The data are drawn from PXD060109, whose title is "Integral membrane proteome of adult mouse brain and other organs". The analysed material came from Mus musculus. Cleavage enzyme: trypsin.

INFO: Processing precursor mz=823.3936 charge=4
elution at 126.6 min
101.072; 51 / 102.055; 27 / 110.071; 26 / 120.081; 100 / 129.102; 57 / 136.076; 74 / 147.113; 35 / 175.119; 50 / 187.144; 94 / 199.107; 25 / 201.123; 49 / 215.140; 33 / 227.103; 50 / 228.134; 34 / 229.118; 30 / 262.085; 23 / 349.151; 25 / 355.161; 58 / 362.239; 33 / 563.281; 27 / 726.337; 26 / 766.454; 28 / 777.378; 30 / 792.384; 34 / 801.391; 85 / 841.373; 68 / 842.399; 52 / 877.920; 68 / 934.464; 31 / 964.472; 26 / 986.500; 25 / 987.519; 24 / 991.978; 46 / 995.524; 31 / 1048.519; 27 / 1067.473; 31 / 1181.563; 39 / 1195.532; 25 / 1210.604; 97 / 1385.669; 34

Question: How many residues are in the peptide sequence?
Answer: 29 residues in total.

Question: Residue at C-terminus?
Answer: Lysine (K)

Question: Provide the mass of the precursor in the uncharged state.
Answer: Using (m/z − 1.00728) × 4, the mass is 3289.545 Da.

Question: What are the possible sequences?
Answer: {"TLGYQYDPEQLDLAENMVSQNDGSFISKK": "99%"}

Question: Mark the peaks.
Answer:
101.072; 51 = imm. Q / 102.055; 27 = imm. E / 110.071; 26 = n/a / 120.081; 100 = imm. F / 129.102; 57 = y1-H2O / 136.076; 74 = imm. Y / 147.113; 35 = y1 / 175.119; 50 = n/a / 187.144; 94 = a2 / 199.107; 25 = int PE-CO / 201.123; 49 = int IS / 215.140; 33 = b2 / 227.103; 50 = int PE / 228.134; 34 = n/a / 229.118; 30 = int LD / 262.085; 23 = n/a / 349.151; 25 = int GYQ / 355.161; 58 = int PEQ / 362.239; 33 = y3 / 563.281; 27 = b5 / 726.337; 26 = b6 / 766.454; 28 = y7 / 777.378; 30 = n/a / 792.384; 34 = n/a / 801.391; 85 = n/a / 841.373; 68 = b7 / 842.399; 52 = y15++ / 877.920; 68 = y16++ / 934.464; 31 = y17++ / 964.472; 26 = n/a / 986.500; 25 = n/a / 987.519; 24 = n/a / 991.978; 46 = y18++ / 995.524; 31 = y9 / 1048.519; 27 = y19++ / 1067.473; 31 = b9 / 1181.563; 39 = n/a / 1195.532; 25 = b10 / 1210.604; 97 = y11 / 1385.669; 34 = n/a

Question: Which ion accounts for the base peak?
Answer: Ion imm. F is the peak at m/z 120.081: the immonium ion of phenylalanine.